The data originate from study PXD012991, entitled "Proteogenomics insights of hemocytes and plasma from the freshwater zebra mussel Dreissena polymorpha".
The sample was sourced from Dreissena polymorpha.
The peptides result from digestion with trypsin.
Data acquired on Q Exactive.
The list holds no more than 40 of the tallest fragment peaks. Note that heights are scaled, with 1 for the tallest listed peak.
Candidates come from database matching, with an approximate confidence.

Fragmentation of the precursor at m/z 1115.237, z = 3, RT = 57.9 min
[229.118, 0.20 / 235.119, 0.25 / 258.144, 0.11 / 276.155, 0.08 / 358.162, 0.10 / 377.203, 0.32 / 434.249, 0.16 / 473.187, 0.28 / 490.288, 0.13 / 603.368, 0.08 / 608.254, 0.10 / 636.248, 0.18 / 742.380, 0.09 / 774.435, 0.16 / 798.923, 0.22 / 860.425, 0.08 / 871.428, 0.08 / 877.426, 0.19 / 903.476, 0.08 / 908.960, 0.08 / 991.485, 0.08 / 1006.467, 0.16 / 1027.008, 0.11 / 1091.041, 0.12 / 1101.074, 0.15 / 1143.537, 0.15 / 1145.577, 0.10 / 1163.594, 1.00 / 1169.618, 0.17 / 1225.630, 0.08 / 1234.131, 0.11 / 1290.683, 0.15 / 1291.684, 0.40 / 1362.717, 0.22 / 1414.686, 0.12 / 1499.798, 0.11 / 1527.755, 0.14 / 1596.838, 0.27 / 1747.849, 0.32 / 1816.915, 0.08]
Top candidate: DLEDYKIEHGTIIGYPHAKPYEGNLLTEK (prob. 99%)
Mods: none | Monoisotopic mass: 3342.6772 Da | Share of listed intensity explained: 97% | Cleavages seen: 21 of 28 | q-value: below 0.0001 | Protein: glutamate dehydrogenase [NAD(P)(+)] (DPMN_024306, A0A9D4LPJ0) | Measured neutral mass: 3342.689 Da
Peak labels:
- y2 +EK, 276.16
- y3 +T, 377.20
- y4 +L, 490.29
- y5 +L, 603.37
- y7 +GN, 774.44
- y8 +E, 903.48
- y10 +PY, 1163.59
- y11 +K, 1291.68
- y12 +A, 1362.72
- y13 +H, 1499.80
- y14 +P, 1596.84
- y14²⁺, 798.92
- y16 +GY, 1816.92
- y16²⁺, 908.96
- y20²⁺, 1101.07
- y21²⁺ +H, 1169.62
- y22²⁺ +E, 1234.13
- y23²⁺ +I, 1290.68
- b2 +DL, 229.12
- b3 +E, 358.16
- b4 +D, 473.19
- b5 +Y, 636.25
- b7 +KI, 877.43
- b8 +E, 1006.47
- b9 +H, 1143.54
- b12 +GTI, 1414.69
- b13 +I, 1527.76
- b15 +GY, 1747.85
- b17²⁺ +PH, 991.49
- b18²⁺ +A, 1027.01
- b19²⁺ +K, 1091.04
- y2-H2O, 258.14
- y10-H2O, 1145.58
- y22-NH3²⁺, 1225.63
- a5, 608.25
- int(PH), 235.12
- int(PHAK), 434.25